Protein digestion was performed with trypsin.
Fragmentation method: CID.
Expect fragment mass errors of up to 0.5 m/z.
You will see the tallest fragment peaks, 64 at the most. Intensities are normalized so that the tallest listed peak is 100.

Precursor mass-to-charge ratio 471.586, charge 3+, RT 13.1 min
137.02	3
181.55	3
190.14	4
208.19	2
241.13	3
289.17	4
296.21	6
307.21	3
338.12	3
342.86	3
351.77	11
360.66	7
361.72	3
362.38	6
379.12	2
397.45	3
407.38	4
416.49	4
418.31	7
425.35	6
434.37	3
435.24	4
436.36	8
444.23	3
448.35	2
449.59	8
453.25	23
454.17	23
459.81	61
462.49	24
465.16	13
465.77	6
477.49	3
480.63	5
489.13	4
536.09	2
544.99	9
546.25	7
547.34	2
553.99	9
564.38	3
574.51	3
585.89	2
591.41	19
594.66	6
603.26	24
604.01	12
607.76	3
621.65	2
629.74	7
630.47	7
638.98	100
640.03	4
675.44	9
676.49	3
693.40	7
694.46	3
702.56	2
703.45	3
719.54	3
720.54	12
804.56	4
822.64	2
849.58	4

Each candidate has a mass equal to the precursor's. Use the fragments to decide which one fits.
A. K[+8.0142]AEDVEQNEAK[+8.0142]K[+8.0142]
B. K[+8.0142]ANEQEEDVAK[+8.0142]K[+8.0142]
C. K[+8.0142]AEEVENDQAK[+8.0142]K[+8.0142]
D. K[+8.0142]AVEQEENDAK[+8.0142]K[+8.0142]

K[+8.0142]AVEQEENDAK[+8.0142]K[+8.0142], labeled D.

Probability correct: 99%
Annotation:
y3: 362.38
y4: 477.49
y5: 591.41
y6: 720.54
y7: 849.58
y7^2: 425.35
y9^2: 553.99
y10^2: 603.26
y11^2: 638.98
b2: 208.19
b3: 307.21
b4: 436.36
b5: 564.38
b6: 693.40
y6-H2O^2: 351.77
y9-H2O^2: 544.99
b6-H2O: 675.44
b8-H2O^2: 459.81
b6-H2O 13C: 676.49
b6 13C: 694.46